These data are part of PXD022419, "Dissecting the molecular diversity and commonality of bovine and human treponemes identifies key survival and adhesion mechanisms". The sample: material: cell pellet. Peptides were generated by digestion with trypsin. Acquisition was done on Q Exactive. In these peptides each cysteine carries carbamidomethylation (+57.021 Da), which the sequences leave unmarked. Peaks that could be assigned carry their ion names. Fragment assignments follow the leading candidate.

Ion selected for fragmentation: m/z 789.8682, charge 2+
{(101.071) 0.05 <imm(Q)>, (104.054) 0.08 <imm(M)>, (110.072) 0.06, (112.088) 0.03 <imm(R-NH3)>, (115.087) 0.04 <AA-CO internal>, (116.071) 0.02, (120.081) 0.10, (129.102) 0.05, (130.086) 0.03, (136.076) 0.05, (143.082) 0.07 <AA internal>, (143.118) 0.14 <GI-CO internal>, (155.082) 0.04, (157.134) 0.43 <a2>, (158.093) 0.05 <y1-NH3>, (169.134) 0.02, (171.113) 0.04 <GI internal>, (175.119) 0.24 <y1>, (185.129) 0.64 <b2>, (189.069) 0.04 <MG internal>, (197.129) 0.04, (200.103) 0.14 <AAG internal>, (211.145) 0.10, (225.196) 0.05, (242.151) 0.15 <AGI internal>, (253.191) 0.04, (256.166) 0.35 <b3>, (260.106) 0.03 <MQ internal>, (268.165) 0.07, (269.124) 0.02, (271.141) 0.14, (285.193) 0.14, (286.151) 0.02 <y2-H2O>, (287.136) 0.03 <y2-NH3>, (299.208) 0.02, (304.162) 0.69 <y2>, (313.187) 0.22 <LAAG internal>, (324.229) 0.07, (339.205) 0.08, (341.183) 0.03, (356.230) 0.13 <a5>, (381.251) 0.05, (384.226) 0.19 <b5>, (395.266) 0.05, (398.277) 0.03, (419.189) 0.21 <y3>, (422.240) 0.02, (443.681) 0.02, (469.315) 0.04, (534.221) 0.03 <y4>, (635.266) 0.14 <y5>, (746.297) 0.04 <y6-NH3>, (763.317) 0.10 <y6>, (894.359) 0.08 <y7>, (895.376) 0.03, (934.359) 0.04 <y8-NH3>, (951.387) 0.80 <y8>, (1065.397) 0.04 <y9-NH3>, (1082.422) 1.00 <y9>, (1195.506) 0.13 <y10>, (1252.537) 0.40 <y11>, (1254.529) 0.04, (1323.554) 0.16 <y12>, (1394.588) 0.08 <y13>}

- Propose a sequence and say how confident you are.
  ALAAGIMGMQTDDER
Confidence: 99%

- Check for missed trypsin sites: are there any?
  No.